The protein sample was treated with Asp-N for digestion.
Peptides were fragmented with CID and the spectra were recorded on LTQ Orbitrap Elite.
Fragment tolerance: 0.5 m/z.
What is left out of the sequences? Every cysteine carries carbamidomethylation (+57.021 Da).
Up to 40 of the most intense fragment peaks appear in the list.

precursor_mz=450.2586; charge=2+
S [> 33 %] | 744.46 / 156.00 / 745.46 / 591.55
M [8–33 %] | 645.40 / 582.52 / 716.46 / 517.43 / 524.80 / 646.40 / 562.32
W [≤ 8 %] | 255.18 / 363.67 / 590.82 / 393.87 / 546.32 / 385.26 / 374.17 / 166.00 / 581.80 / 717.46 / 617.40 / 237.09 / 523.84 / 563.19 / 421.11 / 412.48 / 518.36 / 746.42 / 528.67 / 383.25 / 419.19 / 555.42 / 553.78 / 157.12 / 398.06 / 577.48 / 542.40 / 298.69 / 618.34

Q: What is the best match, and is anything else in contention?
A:
* [+42.0106]-ALRYVVH | 0.99

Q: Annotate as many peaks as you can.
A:
* 156.00 = y1
* 237.09 = y2-H2O
* 255.18 = y2
* 383.25 = b3
* 393.87 = y6^2
* 517.43 = y4
* 546.32 = b4
* 617.40 = a5
* 645.40 = b5
* 646.40 = b5+i
* 716.46 = a6
* 744.46 = b6
* 745.46 = b6+i

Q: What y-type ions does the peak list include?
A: y1, y2, y4 and y6.